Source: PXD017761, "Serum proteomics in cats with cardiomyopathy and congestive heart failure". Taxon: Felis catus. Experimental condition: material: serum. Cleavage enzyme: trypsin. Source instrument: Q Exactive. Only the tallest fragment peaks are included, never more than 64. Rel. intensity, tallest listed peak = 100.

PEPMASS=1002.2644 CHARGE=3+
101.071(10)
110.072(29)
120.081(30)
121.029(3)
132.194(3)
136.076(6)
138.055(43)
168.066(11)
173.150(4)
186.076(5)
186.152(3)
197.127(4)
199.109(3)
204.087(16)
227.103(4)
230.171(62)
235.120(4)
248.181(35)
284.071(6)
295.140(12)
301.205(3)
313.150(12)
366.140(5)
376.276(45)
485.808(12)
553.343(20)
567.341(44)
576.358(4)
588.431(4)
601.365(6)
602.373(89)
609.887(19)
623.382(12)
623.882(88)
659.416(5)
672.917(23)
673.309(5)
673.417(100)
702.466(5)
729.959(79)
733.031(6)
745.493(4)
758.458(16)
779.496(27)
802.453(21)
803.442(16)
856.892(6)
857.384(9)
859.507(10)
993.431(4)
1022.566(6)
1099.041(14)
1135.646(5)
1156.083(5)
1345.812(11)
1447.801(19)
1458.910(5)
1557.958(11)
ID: [TMT6plex]-ASK[TMT6plex]PQYLVLVPSQLYTGVPEK[TMT6plex] (confidence 99%)
Precursor error: +3.2 ppm | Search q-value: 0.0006 | Organism: Felis catus | Observed mass: 3003.771 Da | Specificity: one end was not made by the enzyme
Peak assignments:
101.071(10) (immonium Q)
110.072(29) (?)
120.081(30) (?)
121.029(3) (?)
132.194(3) (?)
136.076(6) (immonium Y)
138.055(43) (?)
168.066(11) (?)
173.150(4) (?)
186.076(5) (?)
186.152(3) (?)
197.127(4) (int VP)
199.109(3) (int PE-CO)
204.087(16) (?)
227.103(4) (int PE)
230.171(62) (cleaved tag)
235.120(4) (?)
248.181(35) (?)
284.071(6) (?)
295.140(12) (int PSQ-H2O)
301.205(3) (b1)
313.150(12) (int PSQ)
366.140(5) (?)
376.276(45) (y1)
485.808(12) (b5^2)
553.343(20) (?)
567.341(44) (b6^2)
576.358(4) (?)
588.431(4) (?)
601.365(6) (?)
602.373(89) (y3)
609.887(19) (?)
623.382(12) (?)
623.882(88) (b7^2)
659.416(5) (?)
672.917(23) (?)
673.309(5) (?)
673.417(100) (b8^2)
702.466(5) (?)
729.959(79) (b9^2)
733.031(6) (?)
745.493(4) (b3)
758.458(16) (y5)
779.496(27) (b10^2)
802.453(21) (?)
803.442(16) (?)
856.892(6) (?)
857.384(9) (?)
859.507(10) (y6)
993.431(4) (?)
1022.566(6) (y7)
1099.041(14) (?)
1135.646(5) (y8)
1156.083(5) (?)
1345.812(11) (b8)
1447.801(19) (y11)
1458.910(5) (b9)
1557.958(11) (b10)